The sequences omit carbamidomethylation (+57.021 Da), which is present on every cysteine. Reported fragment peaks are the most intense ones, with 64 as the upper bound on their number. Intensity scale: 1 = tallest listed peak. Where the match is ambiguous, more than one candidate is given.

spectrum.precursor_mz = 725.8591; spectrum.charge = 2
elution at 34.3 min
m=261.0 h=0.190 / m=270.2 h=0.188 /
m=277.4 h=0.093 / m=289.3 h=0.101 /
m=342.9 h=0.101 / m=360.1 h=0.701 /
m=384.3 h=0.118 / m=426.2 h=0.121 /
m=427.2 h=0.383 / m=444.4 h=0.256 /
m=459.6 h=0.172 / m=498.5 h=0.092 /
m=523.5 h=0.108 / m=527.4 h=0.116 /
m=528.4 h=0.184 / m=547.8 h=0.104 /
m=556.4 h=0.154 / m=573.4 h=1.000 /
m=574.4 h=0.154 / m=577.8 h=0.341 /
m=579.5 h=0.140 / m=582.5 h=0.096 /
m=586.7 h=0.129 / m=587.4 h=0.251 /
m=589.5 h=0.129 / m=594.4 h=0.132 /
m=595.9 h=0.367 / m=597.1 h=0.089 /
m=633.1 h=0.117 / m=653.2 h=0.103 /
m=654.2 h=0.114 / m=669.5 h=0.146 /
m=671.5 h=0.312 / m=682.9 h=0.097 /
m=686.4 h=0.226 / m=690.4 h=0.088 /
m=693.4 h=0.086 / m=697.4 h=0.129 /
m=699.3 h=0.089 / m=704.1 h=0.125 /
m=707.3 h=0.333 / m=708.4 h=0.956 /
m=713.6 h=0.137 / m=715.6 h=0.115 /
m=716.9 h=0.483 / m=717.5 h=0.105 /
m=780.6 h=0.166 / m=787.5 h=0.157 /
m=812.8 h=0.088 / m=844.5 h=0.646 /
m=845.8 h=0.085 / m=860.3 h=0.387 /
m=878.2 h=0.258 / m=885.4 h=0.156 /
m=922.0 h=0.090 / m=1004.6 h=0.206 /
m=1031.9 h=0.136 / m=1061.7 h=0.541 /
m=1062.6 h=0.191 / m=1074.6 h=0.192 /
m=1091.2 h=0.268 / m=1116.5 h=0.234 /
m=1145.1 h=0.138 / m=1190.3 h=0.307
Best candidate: IFEGCGTINVANR
How sure: 0.99
Not ruled out: none
Mods: only the fixed ones
Elemental formula: C61H99N19O20S
Precursor mass error: +0.1 ppm
Cleavages seen: 9 of 12
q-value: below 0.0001
Neutral mass: 1449.704 Da
Fragment annotation:
289.3	y2+
360.1	y3+
573.4	y5+
686.4	y6+
787.5	y7+
844.5	y8+
1004.6	y9+
1061.7	y10+
1190.3	y11+
595.9	y11++
261.0	b2+
878.2	b8+
860.3	b8-H2O+
669.5	y12++ or y6-NH3+
716.9	parent-H2O++
574.4	y5+ isotope
1062.6	y10+ isotope

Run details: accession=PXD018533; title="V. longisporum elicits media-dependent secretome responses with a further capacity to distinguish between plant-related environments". organism=Verticillium longisporum. The study compares the secreted proteins (exoproteome) of the vascular plant pathogen Verticillium longisporum grown in different media, including non-plant media, pectin-rich simulated xylem medium and xylem sap extracted from Brassica napus. Pre-grown mycelium was shifted into each medium for four days, and supernatant proteins were analysed by gel-based label-free LC-MS/MS. Sample details: strain: Vl43; material: culture supernatant (exoproteome); medium: simulated xylem medium; time: 4 days in test medium after 4 days pre-culture. For digestion, trypsin was used. Mass spectrometer LTQ Orbitrap Velos, fragmentation CID. Low-resolution MS/MS; allow 0.5 m/z on fragment masses.